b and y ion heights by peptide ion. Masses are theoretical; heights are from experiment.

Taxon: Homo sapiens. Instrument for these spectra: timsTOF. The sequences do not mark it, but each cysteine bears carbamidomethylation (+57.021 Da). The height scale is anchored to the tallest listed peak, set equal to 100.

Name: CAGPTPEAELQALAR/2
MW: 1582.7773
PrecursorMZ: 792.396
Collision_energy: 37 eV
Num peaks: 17
232.075 54 b2
246.156 48 y2
289.096 100 b3
430.277 36 y4
487.197 55 b5
558.336 49 y5
671.420 49 y6
713.292 51 b7
784.329 27 b8
800.462 32 y7
871.500 39 y8
1000.542 49 y9
1097.595 70 y10
1154.515 28 b11
1198.643 28 y11
1295.695 81 y12
1352.717 68 y13

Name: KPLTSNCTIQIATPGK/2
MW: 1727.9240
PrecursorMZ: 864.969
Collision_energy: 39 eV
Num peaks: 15
301.187 85 y3
402.235 80 y4
440.287 94 b4
473.272 41 y5
527.319 85 b5
641.362 76 b6
801.392 100 b7
902.440 44 b8
1015.524 65 b9
1202.620 38 y11
1256.667 50 b11
1289.652 39 y12
1327.704 40 b12
1390.699 32 y13
1428.752 38 b13

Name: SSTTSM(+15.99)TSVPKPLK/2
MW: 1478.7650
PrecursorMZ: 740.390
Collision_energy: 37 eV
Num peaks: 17
260.197 16 y2
357.250 45 y3
377.167 42 b4
464.199 18 b5
485.345 23 y4
582.397 100 y5
611.234 18 b6
681.466 38 y6
712.282 21 b7
768.498 30 y7
799.314 26 b8
869.545 19 y8
898.382 40 b9
1016.581 22 y9
1103.613 28 y10
1204.661 22 y11
1305.708 18 y12

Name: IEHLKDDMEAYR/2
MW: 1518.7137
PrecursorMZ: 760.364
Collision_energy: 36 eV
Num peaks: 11
380.193 100 b3
493.277 75 b4
538.262 22 y4
621.372 76 b5
736.399 29 b6
784.329 37 y6
899.356 35 y7
1027.451 61 y8
1111.509 32 b9
1140.535 20 y9
1277.594 44 y10

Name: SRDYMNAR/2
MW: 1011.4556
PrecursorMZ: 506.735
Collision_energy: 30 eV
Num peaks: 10
246.156 33 y2
359.167 70 b3
360.199 56 y3
491.239 51 y4
522.231 43 b4
653.271 46 b5
654.303 97 y5
767.314 56 b6
769.330 100 y6
838.351 45 b7

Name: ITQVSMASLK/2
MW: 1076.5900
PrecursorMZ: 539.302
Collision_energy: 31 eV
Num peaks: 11
347.229 80 y3
418.266 87 y4
549.307 23 y5
636.339 100 y6
660.339 83 b6
731.376 41 b7
735.407 67 y7
818.408 25 b8
863.466 53 y8
931.492 26 b9
964.513 57 y9

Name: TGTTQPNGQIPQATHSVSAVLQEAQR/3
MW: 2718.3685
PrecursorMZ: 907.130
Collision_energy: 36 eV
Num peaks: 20
361.172 30 b4
489.230 100 b5
503.257 20 y4
586.283 26 b6
631.316 71 y5
700.326 44 b7
744.400 41 y6
843.468 19 y7
859.926 56 b17++
861.450 50 y16++
885.406 25 b9
988.495 44 b20++
998.490 34 b10
1001.537 21 y9
1100.606 26 y10
1116.080 48 y21++
1180.109 23 y22++
1187.638 26 y11
1324.697 20 y12
1395.686 24 b14

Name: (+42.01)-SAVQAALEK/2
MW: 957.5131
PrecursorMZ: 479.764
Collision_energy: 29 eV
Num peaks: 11
276.155 25 y2
300.155 41 b3
389.239 16 y3
428.214 18 b4
460.277 100 y4
499.251 31 b5
570.288 11 b6
659.372 82 y6
758.441 58 y7
812.415 26 b8
829.478 20 y8

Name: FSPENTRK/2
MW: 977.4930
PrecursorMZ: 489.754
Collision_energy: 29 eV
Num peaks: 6
235.108 50 b2
404.262 23 y3
518.305 34 y4
647.347 21 y5
744.400 100 y6
831.432 28 y7

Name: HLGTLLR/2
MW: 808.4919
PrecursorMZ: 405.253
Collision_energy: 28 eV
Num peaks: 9
251.150 15 b2
288.203 10 y2
401.287 12 y3
409.219 16 b4
502.335 15 y4
522.303 8 b5
559.356 100 y5
635.388 6 b6
672.440 94 y6

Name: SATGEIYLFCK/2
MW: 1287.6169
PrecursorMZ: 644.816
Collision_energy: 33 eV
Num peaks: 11
307.143 65 y2
446.188 71 b5
454.212 39 y3
559.272 100 b6
567.296 68 y4
722.336 62 b7
730.359 45 y5
843.443 48 y6
972.486 38 y7
1029.507 51 y8
1130.555 49 y9

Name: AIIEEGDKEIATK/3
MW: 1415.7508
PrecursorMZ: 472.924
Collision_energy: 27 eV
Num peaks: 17
248.160 35 y2
319.198 38 y3
431.237 26 y8++
432.282 31 y4
493.245 35 b9++
495.759 37 y9++
560.280 84 y10++
561.324 26 y5
616.822 100 y11++
673.364 60 y12++
689.419 29 y6
728.346 28 b7
804.446 25 y7
861.468 19 y8
985.484 14 b9
990.510 29 y9
1119.553 29 y10

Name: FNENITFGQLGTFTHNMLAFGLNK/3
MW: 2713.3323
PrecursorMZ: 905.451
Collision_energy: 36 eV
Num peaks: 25
262.119 43 b2
391.161 100 b3
431.261 48 y4
505.204 25 b4
572.800 56 y10++
578.330 62 y5
618.288 78 b5
649.367 54 y6
696.858 84 y12++
719.336 29 b6
775.893 65 y14++
832.435 57 y15++
866.404 45 b7
924.975 17 y17++
998.509 41 y18++
1049.033 40 y19++
1051.484 15 b9
1069.012 23 b19++
1105.575 24 y20++
1162.596 92 y21++
1164.568 17 b10
1171.057 47 b21++
1227.118 62 y22++
1227.599 57 b22++
1245.641 26 y11